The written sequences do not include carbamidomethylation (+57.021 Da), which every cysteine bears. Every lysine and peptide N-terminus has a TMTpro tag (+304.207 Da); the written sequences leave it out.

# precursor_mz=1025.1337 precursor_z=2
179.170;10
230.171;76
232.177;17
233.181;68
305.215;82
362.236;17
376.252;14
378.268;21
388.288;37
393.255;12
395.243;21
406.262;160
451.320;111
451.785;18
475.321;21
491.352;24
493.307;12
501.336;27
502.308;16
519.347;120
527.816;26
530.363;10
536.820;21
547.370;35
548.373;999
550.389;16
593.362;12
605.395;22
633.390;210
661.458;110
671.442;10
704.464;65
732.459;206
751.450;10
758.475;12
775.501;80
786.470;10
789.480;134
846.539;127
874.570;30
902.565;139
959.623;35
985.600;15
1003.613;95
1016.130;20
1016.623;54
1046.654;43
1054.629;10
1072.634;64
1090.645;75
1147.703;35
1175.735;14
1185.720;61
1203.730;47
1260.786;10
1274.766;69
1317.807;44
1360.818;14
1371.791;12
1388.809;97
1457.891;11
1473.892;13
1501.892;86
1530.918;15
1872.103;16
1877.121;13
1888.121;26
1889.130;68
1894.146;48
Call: TINVGLTSIANLPK, almost certain
Mods: only the fixed ones
Elemental formula: C80[13C]14H163N19[15N]4O26
Calculated monoisotopic mass: 2048.2491 Da
Precursor error: +1.8 ppm
Explained intensity: 84%
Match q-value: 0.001
Protein match: Acidic leucine-rich nuclear phosphoprotein 32 family member A (ANP32A, P39687)
Protein positions: 49-62
Measured neutral mass: 2048.253 Da
Peptide ends: one end was not made by the enzyme
Stretches of unproven order: none
Annotation: 305.215 [cleaved tag], 378.268 [a1], 406.262 [b1], 451.320 [y1], 491.352 [a2], 501.336 [b2-H2O], 519.347 [b2], 530.363 [y2-H2O], 548.373 [y2], 605.395 [a3], 633.390 [b3], 661.458 [y3], 704.464 [a4], 732.459 [b4], 758.475 [y4-NH3], 775.501 [y4], 789.480 [b5], 846.539 [y5], 874.570 [a6], 902.565 [b6], 959.623 [y6], 985.600 [b7-H2O], 1003.613 [b7], 1016.130 [p-H2O^2], 1016.623 [p-NH3^2], 1046.654 [y7], 1072.634 [b8-H2O], 1090.645 [b8], 1147.703 [y8], 1175.735 [a9], 1185.720 [b9-H2O], 1203.730 [b9], 1260.786 [y9], 1274.766 [b10], 1317.807 [y10], 1360.818 [a11], 1371.791 [b11-NH3], 1388.809 [b11], 1473.892 [a12], 1501.892 [b12], 1530.918 [y12]

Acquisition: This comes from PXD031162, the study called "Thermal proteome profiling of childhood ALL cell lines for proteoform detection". The analysed material came from Homo sapiens. The sample: material: cells; health: childhood B cell precursor acute lymphoblastic leukemia; extract: soluble protein after heat treatment; fraction: 56. Digestion of the proteins employed trypsin. For these measurements the instrument was Q Exactive HF and fragmentation was done by HCD.